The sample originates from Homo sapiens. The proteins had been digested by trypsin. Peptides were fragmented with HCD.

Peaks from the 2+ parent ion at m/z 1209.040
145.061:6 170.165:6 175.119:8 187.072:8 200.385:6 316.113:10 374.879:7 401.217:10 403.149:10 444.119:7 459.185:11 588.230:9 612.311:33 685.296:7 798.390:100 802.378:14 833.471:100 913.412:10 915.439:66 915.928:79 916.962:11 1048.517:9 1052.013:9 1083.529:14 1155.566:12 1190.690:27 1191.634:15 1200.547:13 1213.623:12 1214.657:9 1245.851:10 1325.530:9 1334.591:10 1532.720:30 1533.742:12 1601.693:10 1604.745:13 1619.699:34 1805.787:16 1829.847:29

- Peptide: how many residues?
  Length: 23 residues.

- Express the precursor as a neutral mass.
  It comes to 2416.065 Da, via (m/z − 1.00728) × 2.

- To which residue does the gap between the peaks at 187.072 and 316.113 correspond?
  Gap 129.041: glutamate (E), residue mass 129.043.

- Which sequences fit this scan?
  1. (ac)-SGESGQPEAGPSHAGLDWPNPER (confident, 99%)

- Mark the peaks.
  145.061 (internal SG), 175.119 (y1), 187.072 (b2), 316.113 (b3), 401.217 (y3), 403.149 (b4), 588.230 (b6), 612.311 (y5), 798.390 (y6), 802.378 (y15^2), 913.412 (y7), 915.439 (y17^2), 1083.529 (y9), 1200.547 (precursor-17^2), 1532.720 (y14), 1601.693 (b17-18), 1619.699 (b17), 1805.787 (b18), 1829.847 (y17)

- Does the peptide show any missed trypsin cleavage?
  Zero.

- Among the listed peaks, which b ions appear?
  b2, b3, b4, b6, b17 and b18.

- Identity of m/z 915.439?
  You are looking at y17^2 at m/z 915.439, which corresponds to the last 17 residues (PEAGPSHAGLDWPNPER), charge 2+.